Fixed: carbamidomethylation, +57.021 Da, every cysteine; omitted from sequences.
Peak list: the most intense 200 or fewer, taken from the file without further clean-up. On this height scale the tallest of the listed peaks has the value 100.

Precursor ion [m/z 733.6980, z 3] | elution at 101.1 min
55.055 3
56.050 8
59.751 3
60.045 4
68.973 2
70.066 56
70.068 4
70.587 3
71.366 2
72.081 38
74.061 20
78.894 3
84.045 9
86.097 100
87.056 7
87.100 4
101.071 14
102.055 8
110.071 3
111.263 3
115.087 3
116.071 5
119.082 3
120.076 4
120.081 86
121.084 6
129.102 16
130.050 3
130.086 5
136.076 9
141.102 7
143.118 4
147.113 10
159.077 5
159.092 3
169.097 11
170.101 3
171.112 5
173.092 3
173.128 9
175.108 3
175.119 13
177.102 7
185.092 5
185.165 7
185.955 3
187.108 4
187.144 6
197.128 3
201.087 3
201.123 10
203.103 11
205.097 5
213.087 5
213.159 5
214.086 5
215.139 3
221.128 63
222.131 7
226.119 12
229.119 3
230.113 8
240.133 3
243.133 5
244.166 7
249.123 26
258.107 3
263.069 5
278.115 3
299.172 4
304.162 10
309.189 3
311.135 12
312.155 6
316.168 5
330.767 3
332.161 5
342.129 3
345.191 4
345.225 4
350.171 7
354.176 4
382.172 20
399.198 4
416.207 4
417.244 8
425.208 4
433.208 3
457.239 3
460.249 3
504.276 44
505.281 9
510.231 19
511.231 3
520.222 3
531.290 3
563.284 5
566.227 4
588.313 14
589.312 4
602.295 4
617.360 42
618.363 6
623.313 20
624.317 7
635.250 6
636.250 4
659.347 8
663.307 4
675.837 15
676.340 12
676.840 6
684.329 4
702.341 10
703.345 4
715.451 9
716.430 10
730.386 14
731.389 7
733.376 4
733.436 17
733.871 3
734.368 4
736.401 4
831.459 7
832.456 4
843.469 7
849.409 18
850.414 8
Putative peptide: VRTDETFPAGFM[Oxidation]DVISIER
Match confidence: 0.99
PTMs: oxidation on M12 | Explained intensity: 63% | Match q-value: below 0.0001
Fragment assignments:
ion	m/z
y1 +R	175.119
y2 +E	304.162
y3 +I	417.244
y4 +S	504.276
y5 +I	617.360
y6 +V	716.430
y7 +D	831.459
y9^2 +FM[Oxidation]	563.284
y12^2 +PAG	675.837
b6	702.341
b7 +F	849.409
b7^2	425.208
b2-NH3^2	120.081
b6-H2O	684.329
b7-H2O^2	416.207
b11-H2O^2	602.295
internal PA-CO	141.102
internal PA	169.097
internal IS-CO	173.128
internal GF-CO	177.102
internal VI-CO	185.165
internal IS	201.123
internal GF	205.097
internal VI	213.159
internal IE-CO	215.139
internal TF-CO	221.128
internal PAG	226.119
internal IE	243.133
internal TF	249.123
internal M[Oxidation]D	263.069
internal FPA	316.168
internal PAGFM[Oxidation]	520.222
internal PAGFM[Oxidation]D	635.250
Imm-S	60.045
Imm-P	70.066
Imm-V	72.081
Imm-T	74.061
Imm-E-H2O	84.045
Imm-L/I	86.097
Imm-E	102.055
Imm-L/I 13C	87.100
internal PA 13C	170.101
internal TF-CO 13C	222.131
y4 13C	505.281
y5 13C	618.363
internal PAGFM[Oxidation]D 13C	636.250
y12^2 13C	676.340
y12^2 13C2	676.840
b6 13C	703.345
y7 13C	832.456
b7 13C	850.414

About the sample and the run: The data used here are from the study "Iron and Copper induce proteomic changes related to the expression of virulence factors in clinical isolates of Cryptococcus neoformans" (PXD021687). The sample analysed here came from Cryptococcus neoformans VNI. Enzyme used for proteolysis: trypsin. Measured on Q Exactive HF.